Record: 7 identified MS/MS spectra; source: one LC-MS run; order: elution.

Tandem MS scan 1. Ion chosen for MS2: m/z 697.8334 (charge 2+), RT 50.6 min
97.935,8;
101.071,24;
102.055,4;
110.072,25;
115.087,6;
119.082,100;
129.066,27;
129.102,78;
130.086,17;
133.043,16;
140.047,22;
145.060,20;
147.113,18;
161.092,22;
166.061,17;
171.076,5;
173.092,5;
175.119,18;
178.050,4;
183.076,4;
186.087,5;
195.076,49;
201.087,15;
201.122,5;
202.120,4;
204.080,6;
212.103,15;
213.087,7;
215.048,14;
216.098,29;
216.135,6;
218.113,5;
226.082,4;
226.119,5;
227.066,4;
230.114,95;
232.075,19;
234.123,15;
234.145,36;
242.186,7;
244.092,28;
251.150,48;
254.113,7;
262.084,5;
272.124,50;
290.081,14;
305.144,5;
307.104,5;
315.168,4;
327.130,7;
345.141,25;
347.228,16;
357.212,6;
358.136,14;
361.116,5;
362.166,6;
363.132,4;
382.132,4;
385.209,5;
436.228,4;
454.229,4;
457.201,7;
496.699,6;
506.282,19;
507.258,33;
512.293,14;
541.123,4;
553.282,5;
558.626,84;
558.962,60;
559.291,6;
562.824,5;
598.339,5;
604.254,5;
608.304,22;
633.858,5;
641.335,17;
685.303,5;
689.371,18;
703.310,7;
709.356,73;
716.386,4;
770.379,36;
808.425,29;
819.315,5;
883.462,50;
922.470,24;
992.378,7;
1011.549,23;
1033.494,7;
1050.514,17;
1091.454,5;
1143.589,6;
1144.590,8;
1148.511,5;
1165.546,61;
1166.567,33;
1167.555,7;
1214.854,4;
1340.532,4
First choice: TQDQNVTTC[+57.0215]LSK
Est. probability: 0.99
Could also be: none
Modifications: carbamidomethylation on C9
Intensity explained: 37%
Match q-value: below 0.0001
Fragment matches:
b2	230.114
y1-18	129.102
y6	709.356
y10	1165.546
y2	234.145
y4	507.258
y7	808.425
b3	345.141
y8	922.470
Imm-Q	101.071
y5	608.304
y1	147.113
y1-17	130.086
y9	1050.514
Imm-C(cam)	133.043
y3	347.228
b2-18	212.103
int. DQN	358.136
y9-17	1033.494
b2-17	213.087
int. DQNV	457.201
b3-18	327.130
y2-18	216.135
y10-17	1148.511
int. NVT	315.168
a2	202.120
int. TTC[+57.0215]	363.132

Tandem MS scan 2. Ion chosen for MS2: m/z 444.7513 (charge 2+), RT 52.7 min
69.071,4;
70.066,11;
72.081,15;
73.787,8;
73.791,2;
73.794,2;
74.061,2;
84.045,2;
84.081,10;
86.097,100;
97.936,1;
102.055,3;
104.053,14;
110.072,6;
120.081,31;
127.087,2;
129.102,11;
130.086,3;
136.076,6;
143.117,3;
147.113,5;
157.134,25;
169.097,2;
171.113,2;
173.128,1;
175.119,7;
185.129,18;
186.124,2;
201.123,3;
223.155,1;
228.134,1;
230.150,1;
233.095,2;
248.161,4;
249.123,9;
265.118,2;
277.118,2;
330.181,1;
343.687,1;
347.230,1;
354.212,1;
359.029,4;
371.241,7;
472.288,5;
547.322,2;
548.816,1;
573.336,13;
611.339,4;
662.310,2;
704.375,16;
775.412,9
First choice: IAMTTPVR
Est. probability: 0.99
Could also be: none
Modifications: none
Intensity explained: 64%
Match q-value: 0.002
Fragment matches:
Imm-L/I	86.097
a2	157.134
b2	185.129
y6	704.375
Imm-V	72.081
Imm-M	104.053
y5	573.336
Imm-P	70.066
y7	775.412
y1	175.119
y3	371.241
y4	472.288
int. MT	233.095
Imm-T	74.061
y4-17(2+)	228.134
y6-18(2+)	343.687
y3-17	354.212

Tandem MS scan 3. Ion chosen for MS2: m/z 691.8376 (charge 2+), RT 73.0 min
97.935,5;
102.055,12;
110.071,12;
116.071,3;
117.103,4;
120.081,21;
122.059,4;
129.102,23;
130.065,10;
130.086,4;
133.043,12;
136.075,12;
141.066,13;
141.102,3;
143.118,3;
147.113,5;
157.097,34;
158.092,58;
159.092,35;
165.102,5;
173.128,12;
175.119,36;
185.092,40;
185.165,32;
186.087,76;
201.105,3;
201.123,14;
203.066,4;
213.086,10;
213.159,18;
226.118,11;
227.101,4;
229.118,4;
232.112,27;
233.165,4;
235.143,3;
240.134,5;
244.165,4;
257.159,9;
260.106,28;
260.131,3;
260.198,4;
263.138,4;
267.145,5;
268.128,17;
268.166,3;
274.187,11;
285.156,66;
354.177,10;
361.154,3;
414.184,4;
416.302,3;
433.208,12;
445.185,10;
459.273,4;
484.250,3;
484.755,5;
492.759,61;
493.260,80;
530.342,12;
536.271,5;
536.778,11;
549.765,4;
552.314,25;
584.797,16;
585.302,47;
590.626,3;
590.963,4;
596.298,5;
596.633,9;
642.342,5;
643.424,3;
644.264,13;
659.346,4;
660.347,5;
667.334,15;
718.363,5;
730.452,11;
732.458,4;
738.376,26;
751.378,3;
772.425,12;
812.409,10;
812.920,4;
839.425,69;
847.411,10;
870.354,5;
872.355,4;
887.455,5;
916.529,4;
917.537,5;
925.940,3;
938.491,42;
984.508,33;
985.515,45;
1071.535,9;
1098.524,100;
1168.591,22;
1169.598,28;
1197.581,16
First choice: NAVC[+57.0215]VTADYTLR
Est. probability: 0.99
Could also be: none
Modifications: carbamidomethylation on C4
Intensity explained: 38%
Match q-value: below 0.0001
Fragment matches:
y9	1098.524
b2	186.087
y7	839.425
b3	285.156
a2	158.092
y8	938.491
y1	175.119
y6	738.376
y4	552.314
b3-17	268.128
y10	1197.581
y5	667.334
Imm-C(cam)	133.043
Imm-Y	136.075
b4	445.185
a3	257.159
b3-18	267.145
y9(2+)	549.765
int. C[+57.0215]VT	361.154
Likely interfering peptide: VLPSPDLQQEVR (2+, m/z 690.88): b2 213.159, y2 274.187, y5 659.346, y6 772.425, y7 887.455, y8 984.508, y9 1071.535, y10 1168.591

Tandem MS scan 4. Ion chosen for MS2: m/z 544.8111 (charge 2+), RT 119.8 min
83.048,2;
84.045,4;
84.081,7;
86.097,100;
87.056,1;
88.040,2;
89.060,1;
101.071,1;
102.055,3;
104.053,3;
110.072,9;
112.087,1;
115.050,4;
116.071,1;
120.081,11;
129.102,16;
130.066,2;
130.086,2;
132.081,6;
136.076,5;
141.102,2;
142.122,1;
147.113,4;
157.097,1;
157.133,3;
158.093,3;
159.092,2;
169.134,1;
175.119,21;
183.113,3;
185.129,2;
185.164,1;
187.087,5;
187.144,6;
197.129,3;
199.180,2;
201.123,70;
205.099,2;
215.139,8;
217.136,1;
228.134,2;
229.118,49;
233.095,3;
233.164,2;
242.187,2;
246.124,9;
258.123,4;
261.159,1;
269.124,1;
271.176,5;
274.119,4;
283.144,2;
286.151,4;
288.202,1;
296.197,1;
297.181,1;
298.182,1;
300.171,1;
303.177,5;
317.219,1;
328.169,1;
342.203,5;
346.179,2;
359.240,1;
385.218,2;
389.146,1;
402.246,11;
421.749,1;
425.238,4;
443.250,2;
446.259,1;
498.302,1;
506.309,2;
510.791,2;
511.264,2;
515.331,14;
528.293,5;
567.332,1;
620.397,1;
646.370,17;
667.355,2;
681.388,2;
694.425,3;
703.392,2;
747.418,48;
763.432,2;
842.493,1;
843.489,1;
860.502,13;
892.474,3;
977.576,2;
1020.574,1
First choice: DLITMLVQR
Est. probability: 0.99
Could also be: none
Modifications: none
Intensity explained: 70%
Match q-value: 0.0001
Fragment matches:
Imm-L/I	86.097
a2	201.123
b2	229.118
y6	747.418
y1	175.119
y5	646.370
y4	515.331
y7	860.502
y3	402.246
int. IT	215.139
int. IT-28	187.144
y2	303.177
b3	342.203
y2-17	286.151
Imm-Q-17	84.045
b4-18	425.238
int. TM	233.095
Imm-M	104.053
int. IT-18	197.129
y1-17	158.093
int. ITM	346.179
int. TM-28	205.099
int. VQ	228.134
a1	88.040
b4	443.250
y3-17	385.218
Imm-R-17	112.087
int. ITM-18	328.169
y7-18(2+)	421.749
y4-17	498.302
Imm-Q	101.071
y7-18 M+1	843.489
y7-18	842.493

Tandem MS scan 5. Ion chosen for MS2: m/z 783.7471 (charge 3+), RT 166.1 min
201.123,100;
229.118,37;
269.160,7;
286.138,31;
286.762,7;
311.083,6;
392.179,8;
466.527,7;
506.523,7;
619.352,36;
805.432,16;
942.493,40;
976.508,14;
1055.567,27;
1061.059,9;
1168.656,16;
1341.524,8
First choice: DLGLDYLDLYLIHWPLSFR
Est. probability: 0.90
Could also be: none
Modifications: none
Intensity explained: 85%
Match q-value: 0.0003
Fragment matches:
a2	201.123
y7	942.493
b2	229.118
y5	619.352
b3	286.138
y8	1055.567
y9	1168.656
y6	805.432
y17(2+)	1061.059
int. LDY	392.179

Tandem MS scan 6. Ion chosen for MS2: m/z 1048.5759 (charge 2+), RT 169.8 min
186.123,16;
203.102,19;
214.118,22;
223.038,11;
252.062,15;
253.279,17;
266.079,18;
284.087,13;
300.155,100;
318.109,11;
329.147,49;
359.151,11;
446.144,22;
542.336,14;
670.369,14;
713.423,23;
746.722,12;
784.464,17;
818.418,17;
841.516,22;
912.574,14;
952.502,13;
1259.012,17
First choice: NVDVASWLAPFLIELKPPS
Est. probability: 0.90
Could also be: none
Modifications: none
Intensity explained: 50%
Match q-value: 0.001
Fragment matches:
y3	300.155
b3	329.147
int. PFLIEL	713.423
b2	214.118
y2	203.102
a2	186.123
y6	670.369

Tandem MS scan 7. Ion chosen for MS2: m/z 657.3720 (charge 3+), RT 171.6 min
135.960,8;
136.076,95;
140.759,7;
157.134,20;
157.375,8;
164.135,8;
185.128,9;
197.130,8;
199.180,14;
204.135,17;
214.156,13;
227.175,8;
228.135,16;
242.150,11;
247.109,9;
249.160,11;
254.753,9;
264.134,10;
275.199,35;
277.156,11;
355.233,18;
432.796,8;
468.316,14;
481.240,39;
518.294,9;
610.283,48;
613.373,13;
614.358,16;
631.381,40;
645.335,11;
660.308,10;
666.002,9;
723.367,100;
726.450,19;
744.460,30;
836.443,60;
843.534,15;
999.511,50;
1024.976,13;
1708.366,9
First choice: QILIYLVQYLLENYGK
Est. probability: 0.99
Could also be: none
Modifications: none
Intensity explained: 78%
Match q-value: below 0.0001
Fragment matches:
y6	723.367
Imm-Y	136.076
y7	836.443
y8	999.511
y5	610.283
b5	631.381
y4	481.240
b6	744.460
b6-18	726.450
b3	355.233
y2	204.135
b5-17	614.358
int. VQ	228.135
b7	843.534
b4	468.316
int. IL-28	199.180
a2	214.156
b5-18	613.373
b2	242.150
int. IY-28	249.160
int. IY	277.156
int. QYLL	518.294
int. IL	227.175

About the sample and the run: The sample derives from Nematostella vectensis. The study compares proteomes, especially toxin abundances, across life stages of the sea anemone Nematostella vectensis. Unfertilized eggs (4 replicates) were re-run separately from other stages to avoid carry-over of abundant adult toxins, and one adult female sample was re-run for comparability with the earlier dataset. Cleaved with trypsin. The measurements used Q Exactive as the mass spectrometer and HCD for fragmentation.